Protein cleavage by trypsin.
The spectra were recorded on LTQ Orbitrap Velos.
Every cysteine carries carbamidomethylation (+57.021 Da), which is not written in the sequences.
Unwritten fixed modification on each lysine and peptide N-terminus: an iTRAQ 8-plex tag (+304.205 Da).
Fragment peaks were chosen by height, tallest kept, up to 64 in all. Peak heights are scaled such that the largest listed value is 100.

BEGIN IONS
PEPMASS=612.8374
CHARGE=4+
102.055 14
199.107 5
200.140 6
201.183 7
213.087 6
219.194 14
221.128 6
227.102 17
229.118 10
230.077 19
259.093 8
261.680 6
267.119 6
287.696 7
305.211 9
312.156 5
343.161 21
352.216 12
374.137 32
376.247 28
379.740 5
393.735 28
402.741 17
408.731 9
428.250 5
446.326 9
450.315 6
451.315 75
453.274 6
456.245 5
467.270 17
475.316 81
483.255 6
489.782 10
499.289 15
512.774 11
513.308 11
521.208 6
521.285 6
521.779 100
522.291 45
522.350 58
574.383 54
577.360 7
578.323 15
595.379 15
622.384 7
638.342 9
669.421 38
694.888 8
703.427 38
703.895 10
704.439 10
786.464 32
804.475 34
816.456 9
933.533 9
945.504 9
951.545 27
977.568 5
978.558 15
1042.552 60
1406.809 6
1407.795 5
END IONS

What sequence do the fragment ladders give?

Precursor: m/z 612.8374; charge: 4+; neutral mass: 2447.320 Da.

y series, reading in from the C-terminus, initial value water plus a proton (19.018):
y1 451.315: +432.297 = K(+304.21)
y2 522.350: +71.035 = A
y3 669.421: +147.071 = F
y4 816.456: +147.035 = M(+15.99)
y5 945.504: +129.048 = E
y6 1042.552: +97.048 = P
MH+ - last y ion: 1405.78 = a gap, left open

From the N-terminus, the b series, with one proton (1.007) as its origin:
b1 376.247: +375.240 = A with the terminal +304.21
b2 475.316: +99.069 = V
b3 574.383: +99.067 = V
b4 703.427: +129.044 = E
b5 804.475: +101.048 = T
b6 951.545: +147.070 = F

Across the two ladders, b 951.545 to the complement of y 1042.552: 455.24 = a gap, left open

Combined: AVVETF[455.24 Da]PEM(+15.99)FAK. These steps give only the mass of each gap.

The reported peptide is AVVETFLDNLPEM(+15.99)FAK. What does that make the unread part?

The gap of 455.24 is LDNL, calculated 455.238.
The peptide's calculated mass is 2447.323 Da.

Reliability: near certain
Explained peaks: [(451.315, "y1"), (522.350, "y2"), (261.680, "y2(2+)"), (669.421, "y3"), (816.456, "y4"), (408.731, "y4(2+)"), (945.504, "y5"), (1042.552, "y6"), (521.779, "y6(2+)"), (578.323, "y7(2+)"), (376.247, "b1"), (475.316, "b2"), (574.383, "b3"), (703.427, "b4"), (804.475, "b5"), (951.545, "b6"), (978.558, "y6-CH4SO"), (489.782, "y6-CH4SO(2+)"), (512.774, "y6-H2O(2+)"), (786.464, "b5-H2O"), (933.533, "b6-H2O"), (199.107, "int(PE-CO)"), (227.102, "int(PE)"), (229.118, "int(VE)"), (230.077, "int(DN)"), (343.161, "int(LDN)"), (374.137, "int(PEM(+15.99))"), (456.245, "int(LDNL)"), (521.208, "int(PEM(+15.99)F)"), (102.055, "imm. E"), (305.211, "intact tag")]